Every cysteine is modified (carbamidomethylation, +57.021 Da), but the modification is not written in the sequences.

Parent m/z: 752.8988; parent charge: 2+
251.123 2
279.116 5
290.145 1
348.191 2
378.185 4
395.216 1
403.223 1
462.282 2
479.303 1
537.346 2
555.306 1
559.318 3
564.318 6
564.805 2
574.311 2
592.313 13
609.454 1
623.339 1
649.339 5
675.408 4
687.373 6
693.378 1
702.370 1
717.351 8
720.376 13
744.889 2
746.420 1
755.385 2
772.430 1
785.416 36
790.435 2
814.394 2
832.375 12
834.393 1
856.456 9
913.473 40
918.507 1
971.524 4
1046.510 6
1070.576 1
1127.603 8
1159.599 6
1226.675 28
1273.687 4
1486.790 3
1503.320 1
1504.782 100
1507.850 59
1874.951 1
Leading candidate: MFVK(+86.04)GAPEGVIDR (90%)
Chemical formula: C67H109N17O20S; Cleavages seen: 9 of 12; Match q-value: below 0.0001; Neutral mass: 1503.783 Da
Identified fragments:
y_2+	290.145
y_3+	403.223
y_5+	559.318
y_7+	785.416
y_8+	856.456
y_9+	913.473
y_10+	1127.603
y_10++	564.318
y_11+	1226.675
y_12++	687.373
b_2+	279.116
b_3+	378.185
b_4+	592.313
b_5+	649.339
b_6+	720.376
y_10-H2O++	555.306
b_4-H2O+	574.311
b_6-H2O+	702.370
a_2+	251.123
parent+	1504.782

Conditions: The sample analysed here came from Mus musculus. The sample: material: kidney. The protein sample was treated with trypsin for digestion. Acquired on timsTOF Pro. The peak lists were processed by MaxQuant, which moves fragments of known charge to their 1+ m/z.